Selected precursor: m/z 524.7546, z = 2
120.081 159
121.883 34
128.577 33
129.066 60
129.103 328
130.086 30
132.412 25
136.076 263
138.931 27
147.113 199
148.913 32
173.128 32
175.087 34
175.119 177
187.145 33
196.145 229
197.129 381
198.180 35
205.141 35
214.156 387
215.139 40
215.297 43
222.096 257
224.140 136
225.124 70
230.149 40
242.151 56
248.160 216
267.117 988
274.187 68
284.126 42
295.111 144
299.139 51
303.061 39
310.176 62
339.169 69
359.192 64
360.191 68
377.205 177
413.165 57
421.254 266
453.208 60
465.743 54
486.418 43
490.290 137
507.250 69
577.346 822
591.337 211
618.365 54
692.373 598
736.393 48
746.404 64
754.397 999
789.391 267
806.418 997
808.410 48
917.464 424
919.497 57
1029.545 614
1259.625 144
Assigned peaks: {"129.103": "y1-H2O+", "130.086": "y1-NH3+", "136.076": "Imm-Y", "147.113": "y1+", "230.149": "y2-H2O+", "248.160": "y2+", "267.117": "a2+", "295.111": "b2+", "359.192": "y3-H2O+", "377.205": "y3+", "490.290": "y4+", "507.250": "int. YTIE", "591.337": "y5+", "736.393": "y6-H2O+", "754.397": "y6+", "917.464": "y7+"}
Proposed peptide: MYYTIETK [very strong]
Formula: C48H73N9O15S
Mass error: -0.0 ppm
Intensity explained: 39%
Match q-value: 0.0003
Taxon: Trichoplusia ni
Measured neutral mass: 1047.495 Da

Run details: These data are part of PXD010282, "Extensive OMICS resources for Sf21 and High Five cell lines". Organisms in this study: Spodoptera frugiperda and Trichoplusia ni. Experimental condition: strain: High Five; material: cells; extract: tryptic peptides, high pH reversed-phase prefractionated; method: MaxQuant Andromeda peak list, HCD FTMS. Protease: trypsin. These are deconvoluted peaks, so an ion of higher charge, the precursor included, can appear at its 1+ m/z.